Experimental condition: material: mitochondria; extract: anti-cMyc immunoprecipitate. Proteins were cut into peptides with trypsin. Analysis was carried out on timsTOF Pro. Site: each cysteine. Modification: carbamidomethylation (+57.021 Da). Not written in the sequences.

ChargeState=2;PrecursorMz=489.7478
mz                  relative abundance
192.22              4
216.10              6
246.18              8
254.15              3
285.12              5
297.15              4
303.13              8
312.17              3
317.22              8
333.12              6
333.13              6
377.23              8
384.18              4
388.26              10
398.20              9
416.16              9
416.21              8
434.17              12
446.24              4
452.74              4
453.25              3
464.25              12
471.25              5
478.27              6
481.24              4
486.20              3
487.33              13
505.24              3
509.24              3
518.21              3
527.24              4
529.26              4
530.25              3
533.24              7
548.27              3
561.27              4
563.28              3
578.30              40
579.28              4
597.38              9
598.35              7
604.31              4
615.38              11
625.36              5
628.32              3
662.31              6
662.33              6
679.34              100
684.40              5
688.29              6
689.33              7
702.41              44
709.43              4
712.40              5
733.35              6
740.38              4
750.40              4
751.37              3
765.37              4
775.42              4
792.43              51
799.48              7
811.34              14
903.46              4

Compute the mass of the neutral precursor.
Computed: 977.481 Da. Method: (m/z − 1.00728) × 2.

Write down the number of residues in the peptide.
The peptide is 9 residues long.

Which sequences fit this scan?
* GELTNSMVK: 99%

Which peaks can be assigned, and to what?
- internal TN, 216.10
- y2, 246.18
- internal TNS-18, 285.12
- internal TNS, 303.13
- y4, 464.25
- p-17^2, 481.24
- y5-17, 561.27
- y5, 578.30
- y6, 679.34
- y7, 792.43
- y8-18, 903.46